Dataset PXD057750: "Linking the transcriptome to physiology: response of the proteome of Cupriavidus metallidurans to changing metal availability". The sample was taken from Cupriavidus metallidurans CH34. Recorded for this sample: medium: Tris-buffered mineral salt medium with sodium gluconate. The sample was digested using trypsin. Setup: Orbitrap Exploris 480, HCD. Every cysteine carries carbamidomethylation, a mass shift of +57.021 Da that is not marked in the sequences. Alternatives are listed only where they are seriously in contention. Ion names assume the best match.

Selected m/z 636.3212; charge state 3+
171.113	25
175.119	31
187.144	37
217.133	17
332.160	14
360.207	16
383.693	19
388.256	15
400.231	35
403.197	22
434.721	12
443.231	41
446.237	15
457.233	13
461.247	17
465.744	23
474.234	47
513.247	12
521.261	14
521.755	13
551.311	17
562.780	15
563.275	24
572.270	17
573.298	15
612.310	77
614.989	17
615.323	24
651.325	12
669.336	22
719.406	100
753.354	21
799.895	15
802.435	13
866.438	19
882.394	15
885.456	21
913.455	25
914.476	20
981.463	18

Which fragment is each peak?
171.113 internal-AV, 332.160 internal-PAY, 360.207 y7++, 383.693 b7++, 388.256 y4, 400.231 b3, 403.197 internal-PAYA, 457.233 b8++, 474.234 internal-PAYAA, 521.261 b9++, 551.311 y5, 562.780 y10-NH3++, 612.310 b5, 614.989 precursor-CH4SO+++, 615.323 precursor-CH4SO+++ isotope, 651.325 b6-H2O, 669.336 b6, 719.406 y7, 866.438 y8, 885.456 a8, 913.455 b8

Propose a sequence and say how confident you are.
1. KRDPN(deam)GPFQM(ox)PAYAAVK (prob. 98%)

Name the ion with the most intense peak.
The peak at m/z 719.406 comes from y7, that is, the last 7 residues (PAYAAVK), charge 1+.